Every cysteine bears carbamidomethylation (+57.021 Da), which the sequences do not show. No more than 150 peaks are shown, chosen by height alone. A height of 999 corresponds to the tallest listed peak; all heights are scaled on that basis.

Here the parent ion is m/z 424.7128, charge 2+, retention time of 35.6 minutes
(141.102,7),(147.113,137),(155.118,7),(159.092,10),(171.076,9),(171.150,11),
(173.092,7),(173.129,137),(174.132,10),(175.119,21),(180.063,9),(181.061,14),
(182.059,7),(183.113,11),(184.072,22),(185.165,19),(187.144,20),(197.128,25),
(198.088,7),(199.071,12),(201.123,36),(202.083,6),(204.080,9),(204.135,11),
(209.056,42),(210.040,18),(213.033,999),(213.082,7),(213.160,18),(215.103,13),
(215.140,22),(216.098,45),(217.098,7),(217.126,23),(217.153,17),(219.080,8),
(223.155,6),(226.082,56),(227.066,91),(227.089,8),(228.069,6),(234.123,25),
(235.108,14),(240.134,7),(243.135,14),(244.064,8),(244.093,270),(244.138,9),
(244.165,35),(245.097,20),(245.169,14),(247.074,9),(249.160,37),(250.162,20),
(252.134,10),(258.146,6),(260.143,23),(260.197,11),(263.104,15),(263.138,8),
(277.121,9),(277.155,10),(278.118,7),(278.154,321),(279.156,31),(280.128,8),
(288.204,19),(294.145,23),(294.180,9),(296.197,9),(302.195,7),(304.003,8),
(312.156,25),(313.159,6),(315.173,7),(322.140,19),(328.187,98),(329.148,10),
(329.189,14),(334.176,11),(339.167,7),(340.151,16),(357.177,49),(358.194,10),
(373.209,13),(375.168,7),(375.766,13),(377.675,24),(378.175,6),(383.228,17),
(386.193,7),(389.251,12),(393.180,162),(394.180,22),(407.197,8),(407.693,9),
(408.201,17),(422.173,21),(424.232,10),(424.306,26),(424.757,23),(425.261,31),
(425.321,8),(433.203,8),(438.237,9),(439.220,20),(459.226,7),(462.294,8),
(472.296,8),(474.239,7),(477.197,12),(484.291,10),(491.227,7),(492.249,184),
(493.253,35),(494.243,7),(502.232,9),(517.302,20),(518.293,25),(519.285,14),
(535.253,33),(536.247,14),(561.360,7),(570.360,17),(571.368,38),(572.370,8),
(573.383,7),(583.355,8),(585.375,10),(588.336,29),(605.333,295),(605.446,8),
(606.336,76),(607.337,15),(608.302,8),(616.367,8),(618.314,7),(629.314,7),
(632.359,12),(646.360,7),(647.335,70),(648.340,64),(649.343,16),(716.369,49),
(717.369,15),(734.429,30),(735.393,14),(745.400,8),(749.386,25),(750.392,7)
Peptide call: DQLVDMK (near certain)
Modified residues: none; Elemental formula: C35H61N9O13S; Error: +0.1 ppm; Bonds covered: 5 of 6; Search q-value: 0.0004; Protein's organism: Bos taurus; Measured neutral mass: 847.411 Da
Ion assignments: 147.11 is y1; 278.15 is y2; 393.18 is y3; 492.25 is y4; 605.33 is y5; 244.09 is b2; 357.18 is b3; 260.14 is y2-18; 375.17 is y3-18; 474.24 is y4-18; 716.37 is y6-17; 358.19 is y6-18^2; 226.08 is b2-18; 227.07 is b2-17; 339.17 is b3-18; 340.15 is b3-17; 438.24 is b4-18; 439.22 is b4-17; 216.10 is a2; 185.17 is internal-LV-28; 213.16 is internal-LV; 215.10 is internal-VD; 219.08 is internal-DM-28; 247.07 is internal-DM; 328.19 is internal-LVD; 459.23 is internal-LVDM; 228.07 is b2-17+i; 245.10 is b2+i; 279.16 is y2+i; 329.19 is internal-LVD+i; 394.18 is y3+i; 493.25 is y4+i; 606.34 is y5+i; 607.34 is y5+2i; 717.37 is y6-17+i

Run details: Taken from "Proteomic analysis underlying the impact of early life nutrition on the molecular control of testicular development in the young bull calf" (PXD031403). The sample material stems from Bos taurus. The sample: material: testes parenchyma. The peptides come from proteins digested with trypsin. Peptides were fragmented with HCD and the spectra were recorded on Q Exactive.